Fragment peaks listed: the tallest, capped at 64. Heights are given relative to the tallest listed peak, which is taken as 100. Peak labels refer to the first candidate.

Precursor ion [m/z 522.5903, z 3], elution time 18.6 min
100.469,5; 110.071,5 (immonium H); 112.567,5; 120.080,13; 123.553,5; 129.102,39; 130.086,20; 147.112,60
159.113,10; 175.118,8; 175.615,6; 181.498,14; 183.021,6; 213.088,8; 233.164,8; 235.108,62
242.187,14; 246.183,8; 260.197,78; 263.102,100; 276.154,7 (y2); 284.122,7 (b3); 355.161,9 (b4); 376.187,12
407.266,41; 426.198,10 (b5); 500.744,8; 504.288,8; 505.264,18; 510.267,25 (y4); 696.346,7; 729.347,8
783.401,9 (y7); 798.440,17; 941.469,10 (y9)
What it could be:
#1 APDAAAQASSSVPHKE | 0.90
Monoisotopic mass: 1564.7481 Da
Matched intensity: 12%
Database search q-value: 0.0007
Taxon: Toxoplasma gondii
Neutral mass: 1564.749 Da

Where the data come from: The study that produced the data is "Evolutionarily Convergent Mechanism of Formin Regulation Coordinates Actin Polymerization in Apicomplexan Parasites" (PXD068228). The material is from Toxoplasma gondii ME49. The sample: strain: ME49; extract: in-gel tryptic digest. Cleaved with trypsin. The instrument used was Orbitrap Eclipse.